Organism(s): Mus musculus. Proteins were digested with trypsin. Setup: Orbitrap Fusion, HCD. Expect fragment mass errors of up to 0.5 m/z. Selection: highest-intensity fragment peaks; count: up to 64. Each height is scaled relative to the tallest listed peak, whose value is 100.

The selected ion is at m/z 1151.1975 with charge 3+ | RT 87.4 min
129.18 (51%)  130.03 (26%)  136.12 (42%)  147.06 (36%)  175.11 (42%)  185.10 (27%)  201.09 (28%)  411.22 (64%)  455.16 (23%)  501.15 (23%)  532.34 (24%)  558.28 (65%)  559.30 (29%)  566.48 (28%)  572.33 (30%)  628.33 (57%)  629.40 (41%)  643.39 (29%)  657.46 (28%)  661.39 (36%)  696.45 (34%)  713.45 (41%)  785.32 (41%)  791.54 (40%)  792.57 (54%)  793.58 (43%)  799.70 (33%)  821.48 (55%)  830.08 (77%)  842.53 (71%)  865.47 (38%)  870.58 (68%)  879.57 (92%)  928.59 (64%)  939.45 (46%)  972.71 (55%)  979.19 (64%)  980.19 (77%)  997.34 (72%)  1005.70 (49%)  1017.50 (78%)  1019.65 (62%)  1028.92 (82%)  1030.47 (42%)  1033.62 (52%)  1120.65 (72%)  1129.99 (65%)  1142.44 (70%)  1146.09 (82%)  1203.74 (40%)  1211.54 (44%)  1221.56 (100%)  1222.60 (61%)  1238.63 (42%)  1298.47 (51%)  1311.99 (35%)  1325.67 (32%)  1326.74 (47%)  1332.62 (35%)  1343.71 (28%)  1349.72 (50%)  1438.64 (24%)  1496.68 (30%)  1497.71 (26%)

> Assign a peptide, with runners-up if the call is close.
{"ENGQHFPSTVNSCAEGVVVFQTDYGQVFTYK": 0.99}

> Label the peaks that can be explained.
129.18 (y1-H2O+); 136.12 (immonium Y); 147.06 (y1+); 411.22 (y3+); 558.28 (y4+); 559.30 (y4+ isotope); 566.48 (b5+); 657.46 (y5+); 713.45 (b6+); 785.32 (y6+); 830.08 (b16++); 842.53 (y7+); 879.57 (b17++); 1005.70 (y8+); 1120.65 (y9+); 1211.54 (b11+); 1221.56 (y10+); 1222.60 (y10+ isotope); 1298.47 (b12+); 1349.72 (y11+); 1438.64 (b27-H2O++); 1496.68 (y12+); 1497.71 (y12+ isotope)

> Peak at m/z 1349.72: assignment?
Peak at m/z 1349.72, assigned y11+: the last 11 residues (QTDYGQVFTYK), charge 1+.

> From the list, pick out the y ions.
y1, y3, y4, y5, y6, y7, y8, y9, y10, y11 and y12.

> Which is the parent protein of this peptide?
Unconventional myosin-X (Myo10, F8VQB6), residues 15 to 45.